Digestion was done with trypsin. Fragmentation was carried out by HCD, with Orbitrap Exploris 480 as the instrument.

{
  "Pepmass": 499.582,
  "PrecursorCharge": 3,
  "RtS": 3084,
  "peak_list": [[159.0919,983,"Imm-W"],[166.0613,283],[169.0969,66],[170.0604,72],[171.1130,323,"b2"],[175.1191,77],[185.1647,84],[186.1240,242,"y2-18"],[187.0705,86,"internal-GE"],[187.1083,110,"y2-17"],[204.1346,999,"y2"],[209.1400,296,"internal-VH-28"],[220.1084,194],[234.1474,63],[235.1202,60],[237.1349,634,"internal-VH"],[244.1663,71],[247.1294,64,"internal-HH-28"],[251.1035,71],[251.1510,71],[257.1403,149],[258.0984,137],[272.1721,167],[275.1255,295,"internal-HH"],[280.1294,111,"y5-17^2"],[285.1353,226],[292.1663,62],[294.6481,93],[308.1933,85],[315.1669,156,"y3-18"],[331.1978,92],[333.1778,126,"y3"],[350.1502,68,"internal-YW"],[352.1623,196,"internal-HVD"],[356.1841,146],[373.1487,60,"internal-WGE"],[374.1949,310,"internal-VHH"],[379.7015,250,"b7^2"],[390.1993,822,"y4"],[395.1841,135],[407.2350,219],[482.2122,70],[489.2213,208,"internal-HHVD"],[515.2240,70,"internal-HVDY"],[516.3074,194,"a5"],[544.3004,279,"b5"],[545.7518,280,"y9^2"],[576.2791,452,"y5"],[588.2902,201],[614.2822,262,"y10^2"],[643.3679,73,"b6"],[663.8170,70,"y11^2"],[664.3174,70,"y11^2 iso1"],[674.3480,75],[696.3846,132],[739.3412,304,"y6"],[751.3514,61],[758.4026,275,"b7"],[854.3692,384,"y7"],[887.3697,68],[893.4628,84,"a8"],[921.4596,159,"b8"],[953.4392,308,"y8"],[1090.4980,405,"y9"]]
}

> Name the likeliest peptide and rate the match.
GLVHHVDYWGEGK
P(correct): 0.99

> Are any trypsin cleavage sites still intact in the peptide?
No site was missed.

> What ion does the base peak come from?
m/z 204.1346 is y2: the last 2 residues (GK), charge 1+.

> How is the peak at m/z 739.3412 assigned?
The peak at m/z 739.3412 is y6: the last 6 residues (YWGEGK), charge 1+.

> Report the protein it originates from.
30K protein 13 (692790, Q2PQU4), residues 55 to 67; it is shared, with other genes numbering 1.